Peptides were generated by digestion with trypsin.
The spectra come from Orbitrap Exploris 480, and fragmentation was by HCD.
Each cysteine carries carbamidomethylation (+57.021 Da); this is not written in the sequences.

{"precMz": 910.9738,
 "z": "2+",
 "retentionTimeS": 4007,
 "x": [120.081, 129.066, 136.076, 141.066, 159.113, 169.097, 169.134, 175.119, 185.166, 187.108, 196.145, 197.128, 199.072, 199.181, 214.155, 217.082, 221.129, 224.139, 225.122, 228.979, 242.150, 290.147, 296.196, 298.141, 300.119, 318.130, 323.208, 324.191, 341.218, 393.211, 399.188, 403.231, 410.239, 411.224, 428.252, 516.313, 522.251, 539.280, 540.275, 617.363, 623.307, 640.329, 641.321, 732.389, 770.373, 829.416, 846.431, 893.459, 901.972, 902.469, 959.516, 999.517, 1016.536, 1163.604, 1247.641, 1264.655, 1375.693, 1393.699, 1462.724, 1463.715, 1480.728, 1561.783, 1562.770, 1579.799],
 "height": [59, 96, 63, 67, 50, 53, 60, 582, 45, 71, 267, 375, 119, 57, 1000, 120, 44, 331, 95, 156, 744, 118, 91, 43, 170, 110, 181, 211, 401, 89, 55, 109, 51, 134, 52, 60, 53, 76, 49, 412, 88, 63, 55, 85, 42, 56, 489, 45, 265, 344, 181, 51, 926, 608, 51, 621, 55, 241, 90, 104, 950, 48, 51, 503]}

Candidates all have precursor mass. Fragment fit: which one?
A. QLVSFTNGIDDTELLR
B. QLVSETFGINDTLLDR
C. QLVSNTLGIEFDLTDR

It's B: QLVSETFGINDTLLDR. Ion matches (b and y): 7 for A, 17 for B and 9 for C.

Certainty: 99%
Peaks accounted for:
  214.155 a2+
  1480.728 y13+
  1016.536 y9+
  242.150 b2+
  1264.655 y11+
  1163.604 y10+
  175.119 y1+
  1579.799 y14+
  846.431 y7+
  617.363 y5+
  341.218 b3+
  902.469 precursor-NH3++
  224.139 b2-H2O+
  901.972 precursor-H2O++
  1393.699 y12+
  324.191 b3-NH3+
  959.516 y8+
  323.208 b3-H2O+
  300.119 int SET-H2O
  411.224 b4-NH3+
  217.082 int SE
  199.072 int SE-H2O
  290.147 y2+
  318.130 int SET
  403.231 y3+
  1463.715 y13-H2O+ iso1
  225.122 b2-NH3+
  1462.724 y13-H2O+
  732.389 y6+
  539.280 b5-H2O+
  187.108 int VS
  640.329 b6-H2O+
  516.313 y4+
  120.081 immonium F
  1375.693 y12-H2O+
  169.097 int VS-H2O
  428.252 b4+
  1562.770 y14-NH3+
  999.517 y9-NH3+
  410.239 b4-H2O+
  159.113 int VS-CO
  1561.783 y14-H2O+